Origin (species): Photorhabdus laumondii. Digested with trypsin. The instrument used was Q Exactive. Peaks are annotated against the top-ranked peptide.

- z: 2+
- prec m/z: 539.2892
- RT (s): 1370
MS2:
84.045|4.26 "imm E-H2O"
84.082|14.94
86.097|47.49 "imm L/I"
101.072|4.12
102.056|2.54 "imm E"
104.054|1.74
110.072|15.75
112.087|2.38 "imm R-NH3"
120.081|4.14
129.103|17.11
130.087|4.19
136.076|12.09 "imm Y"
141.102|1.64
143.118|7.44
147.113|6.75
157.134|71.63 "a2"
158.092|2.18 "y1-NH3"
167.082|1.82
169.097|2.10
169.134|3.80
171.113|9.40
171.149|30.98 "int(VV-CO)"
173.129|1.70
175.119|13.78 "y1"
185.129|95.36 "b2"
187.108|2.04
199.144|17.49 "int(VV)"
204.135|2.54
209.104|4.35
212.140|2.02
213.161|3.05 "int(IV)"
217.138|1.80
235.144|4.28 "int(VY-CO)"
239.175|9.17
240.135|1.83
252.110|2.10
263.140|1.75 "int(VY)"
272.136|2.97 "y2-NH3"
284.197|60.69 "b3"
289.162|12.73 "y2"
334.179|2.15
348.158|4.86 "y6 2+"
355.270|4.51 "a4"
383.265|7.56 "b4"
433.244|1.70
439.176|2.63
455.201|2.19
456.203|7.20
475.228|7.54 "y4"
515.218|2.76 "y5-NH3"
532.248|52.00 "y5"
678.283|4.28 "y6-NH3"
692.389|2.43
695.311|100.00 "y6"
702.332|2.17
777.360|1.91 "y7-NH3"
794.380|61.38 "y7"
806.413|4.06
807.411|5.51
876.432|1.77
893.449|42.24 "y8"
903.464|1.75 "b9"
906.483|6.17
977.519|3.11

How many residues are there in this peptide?
10 residues long.

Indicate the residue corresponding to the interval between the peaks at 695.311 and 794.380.
A difference of 99.069 is observed; it matches valine (V), residue mass 99.068.

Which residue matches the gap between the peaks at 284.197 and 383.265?
With a residue mass of 99.068, valine (V) matches the gap of 99.068.

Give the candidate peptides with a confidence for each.
AIVVYGGENR
Confidence in the match: confident

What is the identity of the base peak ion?
m/z 695.311 represents y6, namely the last 6 residues (YGGENR), charge 1+.